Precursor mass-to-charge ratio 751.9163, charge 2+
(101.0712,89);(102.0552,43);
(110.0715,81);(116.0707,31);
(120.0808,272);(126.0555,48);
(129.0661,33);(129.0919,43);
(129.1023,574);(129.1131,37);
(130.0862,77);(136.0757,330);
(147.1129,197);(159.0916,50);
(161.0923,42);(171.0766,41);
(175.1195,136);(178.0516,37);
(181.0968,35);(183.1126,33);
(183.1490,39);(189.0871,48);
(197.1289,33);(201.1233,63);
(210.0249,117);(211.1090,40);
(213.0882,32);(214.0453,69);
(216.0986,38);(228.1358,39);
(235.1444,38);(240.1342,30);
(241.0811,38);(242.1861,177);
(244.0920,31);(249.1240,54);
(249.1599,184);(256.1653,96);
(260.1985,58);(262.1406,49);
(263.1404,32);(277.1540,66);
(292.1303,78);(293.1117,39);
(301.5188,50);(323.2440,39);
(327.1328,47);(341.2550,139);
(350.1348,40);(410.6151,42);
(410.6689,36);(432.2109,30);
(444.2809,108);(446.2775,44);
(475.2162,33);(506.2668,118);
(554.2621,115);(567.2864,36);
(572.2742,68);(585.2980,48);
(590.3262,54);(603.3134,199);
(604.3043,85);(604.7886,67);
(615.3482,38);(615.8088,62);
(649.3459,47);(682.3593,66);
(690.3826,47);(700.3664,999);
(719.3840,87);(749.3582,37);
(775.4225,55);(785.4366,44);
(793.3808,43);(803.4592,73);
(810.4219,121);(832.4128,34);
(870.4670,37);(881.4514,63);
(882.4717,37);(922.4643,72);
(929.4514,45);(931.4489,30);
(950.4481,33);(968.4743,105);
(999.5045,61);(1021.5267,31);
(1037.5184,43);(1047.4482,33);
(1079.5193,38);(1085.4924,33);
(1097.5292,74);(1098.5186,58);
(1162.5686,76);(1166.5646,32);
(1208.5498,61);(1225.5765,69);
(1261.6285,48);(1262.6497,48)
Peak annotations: 147.1129: y1 +K, 262.1406: y2 +D, 506.2668: y4 +PF, 603.3134: y5 +P, 700.3664: y6 +P, 870.4670: y8 +GI, 999.5045: y9 +E, 1162.5686: y10 +Y, 1261.6285: y11 +V, 242.1861: b2 +LK, 341.2550: b3 +V, 690.3826: b6 +YEG, 803.4592: b7 +I, 129.1023: y1-H2O, 130.0862: y1-NH3, 585.2980: y5-H2O, 682.3593: y6-H2O, 323.2440: b3-H2O, 615.3482: b5-H2O, 350.1348: int(YEG), 554.2621: int(PPPFD), 102.0552: imm E, 120.0808: imm F, 136.0757: imm Y
Match: LKVYEGIPPPFDK [99%]
Mods: none
Molecular formula: C73H111N15O19
Mass error: -0.0 ppm
Share of listed intensity explained: 48%
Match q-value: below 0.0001
Source protein: Large ribosomal subunit protein uL13 (DPMN_051088, A0A9D4CH97)
Protein positions: 103-115
Measured neutral mass: 1501.818 Da
Residues the ladder does not order: L1-K2, P10-F11

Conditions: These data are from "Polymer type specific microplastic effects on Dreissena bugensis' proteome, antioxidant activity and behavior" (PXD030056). The sample originates from Dreissena rostriformis bugensis. Recorded for this sample: material: digestive gland. The proteins underwent trypsin digestion. Note that the instrument was Q Exactive HF-X.